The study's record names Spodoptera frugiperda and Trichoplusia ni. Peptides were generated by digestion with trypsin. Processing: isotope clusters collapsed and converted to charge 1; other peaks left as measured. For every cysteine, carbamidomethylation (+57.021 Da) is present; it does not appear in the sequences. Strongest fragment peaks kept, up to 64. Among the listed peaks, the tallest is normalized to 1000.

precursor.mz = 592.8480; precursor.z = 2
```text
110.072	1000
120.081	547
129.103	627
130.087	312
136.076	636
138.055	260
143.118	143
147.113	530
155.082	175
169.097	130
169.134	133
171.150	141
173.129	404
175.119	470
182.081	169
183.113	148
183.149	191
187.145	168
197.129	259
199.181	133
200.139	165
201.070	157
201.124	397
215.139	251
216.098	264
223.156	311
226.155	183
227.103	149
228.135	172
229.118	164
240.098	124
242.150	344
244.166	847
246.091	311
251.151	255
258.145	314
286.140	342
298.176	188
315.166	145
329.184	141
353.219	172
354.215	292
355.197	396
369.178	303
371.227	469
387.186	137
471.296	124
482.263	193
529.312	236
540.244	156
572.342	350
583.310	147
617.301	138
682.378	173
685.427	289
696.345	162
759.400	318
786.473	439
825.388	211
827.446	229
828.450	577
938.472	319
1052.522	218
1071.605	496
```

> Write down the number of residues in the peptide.
11 residues long.

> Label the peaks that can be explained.
129.103 is y1-H2O, 130.087 is y1-NH3, 147.113 is y1, 201.124 is a2, 226.155 is y2-H2O, 229.118 is b2, 244.166 is y2, 258.145 is a3, 286.140 is b3, 329.184 is int. TVQ, 354.215 is y3-H2O, 355.197 is y3-NH3, 387.186 is int. N[+0.9840]GLT, 471.296 is y4, 482.263 is b5-H2O, 572.342 is y5, 685.427 is y6, 786.473 is y7, 1071.605 is y10

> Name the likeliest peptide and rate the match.
IN[+0.9840]GLTLTVQPK 99%

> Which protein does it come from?
Autophagy-related protein 2 (SFRICE_002987, A0A2H1W423, Spodoptera frugiperda), residues 100 to 110; the same sequence is also encoded elsewhere (other genes: 1).

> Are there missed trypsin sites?
It has none.